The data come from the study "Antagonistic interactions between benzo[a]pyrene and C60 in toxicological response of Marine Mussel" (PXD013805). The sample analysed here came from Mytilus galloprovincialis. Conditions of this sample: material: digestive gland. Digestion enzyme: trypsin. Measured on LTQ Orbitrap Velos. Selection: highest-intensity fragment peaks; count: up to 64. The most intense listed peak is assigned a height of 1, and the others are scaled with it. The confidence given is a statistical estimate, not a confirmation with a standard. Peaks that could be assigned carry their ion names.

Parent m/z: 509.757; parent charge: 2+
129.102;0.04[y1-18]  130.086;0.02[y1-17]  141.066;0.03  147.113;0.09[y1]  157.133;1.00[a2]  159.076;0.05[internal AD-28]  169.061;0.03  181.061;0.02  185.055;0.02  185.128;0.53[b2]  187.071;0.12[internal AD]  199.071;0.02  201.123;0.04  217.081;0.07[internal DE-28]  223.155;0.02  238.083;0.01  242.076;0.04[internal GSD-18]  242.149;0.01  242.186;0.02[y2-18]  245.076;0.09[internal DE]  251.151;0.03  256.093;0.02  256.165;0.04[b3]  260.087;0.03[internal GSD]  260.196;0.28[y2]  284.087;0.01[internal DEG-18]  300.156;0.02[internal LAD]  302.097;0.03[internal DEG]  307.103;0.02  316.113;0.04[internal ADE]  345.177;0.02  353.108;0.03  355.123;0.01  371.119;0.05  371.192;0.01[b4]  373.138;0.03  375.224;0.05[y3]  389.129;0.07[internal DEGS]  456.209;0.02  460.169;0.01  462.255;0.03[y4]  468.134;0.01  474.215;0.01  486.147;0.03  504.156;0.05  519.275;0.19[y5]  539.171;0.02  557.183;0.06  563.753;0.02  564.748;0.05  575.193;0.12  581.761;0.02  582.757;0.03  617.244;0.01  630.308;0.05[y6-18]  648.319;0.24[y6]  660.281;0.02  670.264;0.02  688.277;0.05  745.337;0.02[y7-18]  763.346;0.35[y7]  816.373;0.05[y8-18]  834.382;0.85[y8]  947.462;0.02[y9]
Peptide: ALADEGSDIK
ID confidence: very strong
Mods: none | Elemental formula: C42H71N11O18 | Explained intensity: 83% | Measured neutral mass: 1017.499 Da